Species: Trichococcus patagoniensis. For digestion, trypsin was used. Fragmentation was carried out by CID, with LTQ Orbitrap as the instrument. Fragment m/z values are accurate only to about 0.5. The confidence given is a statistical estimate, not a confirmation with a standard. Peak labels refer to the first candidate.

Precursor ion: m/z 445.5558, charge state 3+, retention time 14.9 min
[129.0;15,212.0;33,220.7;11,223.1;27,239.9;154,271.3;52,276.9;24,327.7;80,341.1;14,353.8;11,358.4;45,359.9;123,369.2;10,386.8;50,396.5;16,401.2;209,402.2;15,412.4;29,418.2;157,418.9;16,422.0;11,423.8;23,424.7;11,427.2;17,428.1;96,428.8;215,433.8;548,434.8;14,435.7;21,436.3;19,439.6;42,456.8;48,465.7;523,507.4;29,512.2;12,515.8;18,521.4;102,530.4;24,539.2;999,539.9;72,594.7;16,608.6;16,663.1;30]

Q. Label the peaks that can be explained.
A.
mz,ion
271.3,y4++
327.7,y5++ +L
401.2,y6++ +M[Oxidation]
465.7,y7++ +E
539.2,y8++ +F
359.9,y8+++
456.8,y7-H2O++
530.4,y8-H2O++
239.9,b2-H2O

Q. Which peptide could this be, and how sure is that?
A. EQFEM[Oxidation]LTHKR (confident, 99%)

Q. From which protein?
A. Small ribosomal subunit protein uS10 (rpsJ, A0A2T5IPA1), residues 63 to 72.

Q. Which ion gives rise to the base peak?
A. m/z 539.2: y8++, the last 8 residues (FEMLTHKR), charge 2+.

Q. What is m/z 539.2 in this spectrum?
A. m/z 539.2 = y8++; the last 8 residues (FEMLTHKR), charge 2+.

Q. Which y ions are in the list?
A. y4, y5, y6, y7 and y8.